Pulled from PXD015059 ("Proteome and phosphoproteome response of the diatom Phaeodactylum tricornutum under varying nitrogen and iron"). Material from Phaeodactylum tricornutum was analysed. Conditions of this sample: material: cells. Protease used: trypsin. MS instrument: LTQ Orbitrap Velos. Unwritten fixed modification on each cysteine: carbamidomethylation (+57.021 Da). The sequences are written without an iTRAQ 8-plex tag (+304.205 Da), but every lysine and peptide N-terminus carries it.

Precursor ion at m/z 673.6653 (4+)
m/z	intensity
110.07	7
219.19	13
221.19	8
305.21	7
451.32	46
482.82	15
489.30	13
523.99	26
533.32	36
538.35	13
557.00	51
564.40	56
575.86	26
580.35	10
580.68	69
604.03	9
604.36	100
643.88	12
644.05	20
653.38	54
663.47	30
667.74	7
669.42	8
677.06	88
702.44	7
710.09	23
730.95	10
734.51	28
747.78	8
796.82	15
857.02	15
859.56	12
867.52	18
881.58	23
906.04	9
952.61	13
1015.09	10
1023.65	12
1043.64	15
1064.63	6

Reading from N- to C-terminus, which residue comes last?
That is lysine (K).

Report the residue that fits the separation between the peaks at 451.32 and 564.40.
The separation is 113.08, consistent with leucine or isoleucine (L/I) at residue mass 113.08.

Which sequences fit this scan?
KLSQPLQGHAAAFAVLK (99%)

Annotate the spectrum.
* 110.07 = Imm-H
* 305.21 = whole tag
* 451.32 = y1
* 533.32 = b9(3+)
* 557.00 = b10(3+)
* 564.40 = y2
* 580.68 = b11(3+)
* 604.36 = b12(3+)
* 653.38 = b13(3+)
* 663.47 = y3
* 677.06 = b14(3+)
* 702.44 = b7(2+)
* 710.09 = b15(3+)
* 730.95 = b8(2+)
* 734.51 = y4
* 747.78 = b16(3+)
* 881.58 = y5
* 906.04 = b12(2+)
* 952.61 = y6
* 1015.09 = b14(2+)
* 1023.65 = y7
* 1064.63 = b15(2+)

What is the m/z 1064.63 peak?
m/z 1064.63 = b15(2+); the first 15 residues (KLSQPLQGHAAAFAV), charge 2+.

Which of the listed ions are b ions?
b7, b8, b9, b10, b11, b12, b13, b14, b15 and b16.

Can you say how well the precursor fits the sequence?
The calculated value is m/z 673.6664, and the resulting error is -1.6 ppm.

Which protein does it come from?
Clathrin heavy chain linker core motif domain-containing protein (PTTT1_LOCUS16091, A0A8J9S407), residues 173 to 189.